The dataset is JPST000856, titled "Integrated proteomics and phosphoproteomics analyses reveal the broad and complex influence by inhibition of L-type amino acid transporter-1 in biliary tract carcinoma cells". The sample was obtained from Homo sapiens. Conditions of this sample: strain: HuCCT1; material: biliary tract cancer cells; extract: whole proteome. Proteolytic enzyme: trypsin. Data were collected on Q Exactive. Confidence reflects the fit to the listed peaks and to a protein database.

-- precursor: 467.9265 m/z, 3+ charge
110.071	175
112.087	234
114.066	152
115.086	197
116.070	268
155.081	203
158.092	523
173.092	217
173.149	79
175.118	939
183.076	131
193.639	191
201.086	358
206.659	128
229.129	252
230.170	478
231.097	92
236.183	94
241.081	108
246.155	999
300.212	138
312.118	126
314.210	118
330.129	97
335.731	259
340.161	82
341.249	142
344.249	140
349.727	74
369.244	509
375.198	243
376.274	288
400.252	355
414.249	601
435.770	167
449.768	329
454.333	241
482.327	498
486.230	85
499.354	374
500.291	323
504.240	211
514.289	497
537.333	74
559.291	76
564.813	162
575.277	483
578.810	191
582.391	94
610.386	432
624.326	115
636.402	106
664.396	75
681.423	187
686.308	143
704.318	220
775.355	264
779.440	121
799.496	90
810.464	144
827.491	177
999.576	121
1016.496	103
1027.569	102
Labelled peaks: 246.16 -> y2, 175.12 -> y1, 414.25 -> b5++, 158.09 -> y1-NH3, 482.33 -> b2-NH3, 514.29 -> b7++, 575.28 -> y5, 230.17 -> whole tag, 610.39 -> b3-NH3, 499.35 -> b2, 201.09 -> int(AE), 449.77 -> b6++, 775.36 -> y7, 229.13 -> y2-NH3, 375.20 -> y3, 112.09 -> immonium R-NH3, 704.32 -> y6, 173.09 -> int(AE-CO), 504.24 -> y4, 193.64 -> b1++, 578.81 -> b8++, 681.42 -> b4-NH3, 827.49 -> b5, 810.46 -> b5-NH3, 686.31 -> y6-H2O, 183.08 -> int(AE-H2O), 312.12 -> int(EAE-H2O), 999.58 -> a7, 314.21 -> b3++, 1016.50 -> y9, 1027.57 -> b7, 330.13 -> int(EAE), 799.50 -> a5, 486.23 -> y4-H2O, 349.73 -> b4++
What it could be:
#1 [TMT6plex]-RLQAEAEEAR - 0.99
Mods: a TMT 6/10/11-plex tag on the N-terminus; Elemental formula: C55[13C]4H101N18[15N]O20; Theoretical neutral mass: 1400.7575 Da; Mass error: +0.1 ppm; Share of listed intensity explained: 67%; Backbone bonds with an ion: 9 of 9; Precursor neutral mass: 1400.758 Da